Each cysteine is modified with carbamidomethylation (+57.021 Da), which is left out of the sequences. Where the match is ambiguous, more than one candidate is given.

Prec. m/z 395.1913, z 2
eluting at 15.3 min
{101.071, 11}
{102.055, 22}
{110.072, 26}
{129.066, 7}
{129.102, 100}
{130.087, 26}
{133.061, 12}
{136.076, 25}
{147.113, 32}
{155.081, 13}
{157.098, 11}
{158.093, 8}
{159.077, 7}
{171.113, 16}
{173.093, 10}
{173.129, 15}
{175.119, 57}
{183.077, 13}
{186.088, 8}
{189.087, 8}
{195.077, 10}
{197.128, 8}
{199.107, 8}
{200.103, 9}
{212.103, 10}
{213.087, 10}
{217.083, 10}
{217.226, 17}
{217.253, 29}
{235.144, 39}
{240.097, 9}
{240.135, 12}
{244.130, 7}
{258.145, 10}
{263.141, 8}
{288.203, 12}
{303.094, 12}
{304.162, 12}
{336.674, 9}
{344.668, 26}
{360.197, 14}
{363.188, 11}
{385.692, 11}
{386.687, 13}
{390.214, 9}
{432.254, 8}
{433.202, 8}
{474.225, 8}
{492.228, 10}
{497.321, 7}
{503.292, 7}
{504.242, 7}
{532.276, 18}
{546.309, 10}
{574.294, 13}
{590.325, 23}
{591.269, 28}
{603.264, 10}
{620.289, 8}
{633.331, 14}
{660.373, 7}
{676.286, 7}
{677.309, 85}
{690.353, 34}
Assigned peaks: 175.119 y1+ | 304.162 y2+ | 504.242 y4+ | 591.269 y5+ | 344.668 y6++ | 199.107 b2+ | 158.093 y1-NH3+ | 171.113 a2+ | 258.145 a3+ | 102.055 imm(E)
Potential peptides:
1. TPSEAER - 40%
2. TPSAEER - 30%
3. something unlisted - 30%
Precursor neutral mass: 788.368 Da

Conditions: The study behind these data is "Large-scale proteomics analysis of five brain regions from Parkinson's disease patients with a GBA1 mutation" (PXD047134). Origin (species): Homo sapiens. Sample details: material: brain tissue; clinical group: idiopathic Parkinson's disease. Proteolysis was carried out with trypsin. Run on Q Exactive HF, fragmented with HCD.